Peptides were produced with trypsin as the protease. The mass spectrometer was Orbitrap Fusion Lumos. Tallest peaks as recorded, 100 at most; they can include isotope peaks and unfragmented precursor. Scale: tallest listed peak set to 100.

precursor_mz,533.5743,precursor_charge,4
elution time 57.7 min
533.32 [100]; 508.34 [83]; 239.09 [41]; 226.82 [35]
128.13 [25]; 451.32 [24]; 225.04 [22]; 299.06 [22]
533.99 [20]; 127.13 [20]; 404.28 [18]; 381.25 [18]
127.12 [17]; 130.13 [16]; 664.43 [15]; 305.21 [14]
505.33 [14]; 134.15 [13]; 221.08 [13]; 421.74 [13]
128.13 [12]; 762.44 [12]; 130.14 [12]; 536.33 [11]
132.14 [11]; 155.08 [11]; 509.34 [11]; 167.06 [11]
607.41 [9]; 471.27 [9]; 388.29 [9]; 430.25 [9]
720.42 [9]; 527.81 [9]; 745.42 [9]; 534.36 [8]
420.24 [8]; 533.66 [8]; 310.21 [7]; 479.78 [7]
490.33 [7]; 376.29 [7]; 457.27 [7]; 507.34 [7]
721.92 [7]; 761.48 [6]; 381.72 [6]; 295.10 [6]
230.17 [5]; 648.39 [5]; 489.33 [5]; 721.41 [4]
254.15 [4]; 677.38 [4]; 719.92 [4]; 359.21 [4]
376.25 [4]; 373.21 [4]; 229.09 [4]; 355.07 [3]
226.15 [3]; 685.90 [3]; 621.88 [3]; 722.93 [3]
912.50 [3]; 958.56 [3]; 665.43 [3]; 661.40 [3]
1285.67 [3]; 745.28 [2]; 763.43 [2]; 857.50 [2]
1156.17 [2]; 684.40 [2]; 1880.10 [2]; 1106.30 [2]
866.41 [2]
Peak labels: y1+ +K[+304.2071] 451.32; y2+ +G 508.34; y3+ +V 607.41; y4+ +G 664.43; y5+ +P 761.48; y5++ 381.25; b3+ +TK[+304.2071]N 648.39; b4+ +N 762.44; b4++ 381.72; b5++ +P 430.25; b6+ +V 958.56; b6++ 479.78; b7++ +L 536.33; b10++ +IGE 685.90; b4-NH3+ 745.42; b4-NH3++ 373.21; b5-NH3++ 421.74; b6-NH3++ 471.27; b7-NH3++ 527.81; b10-NH3++ 677.38; int(PG) 155.08; int(NN) 229.09; int(PGV) 254.15; int(PVL) 310.21; int(K[+304.2071]NN) 661.40; tag ion 305.21; tag reporter 127.12; tag reporter 127.13; tag reporter 128.13; tag reporter 128.13; tag reporter 130.13; tag reporter 130.14; tag reporter 132.14; tag reporter 134.15; y2+ isotope 509.34; y4+ isotope 665.43
First choice: TK[+304.2071]NNPVLIGEPGVGK[+304.2071]
Est. probability: 0.99
Alternative assignments: none close
Error: +1.1 ppm
Intensity explained: 50%
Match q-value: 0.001
Source protein: Chaperone protein ClpB (clpB, Q6MIV0)
Residues: 194-208
Species: Bdellovibrio bacteriovorus
Order taken from the database: T1-N3, I8-E10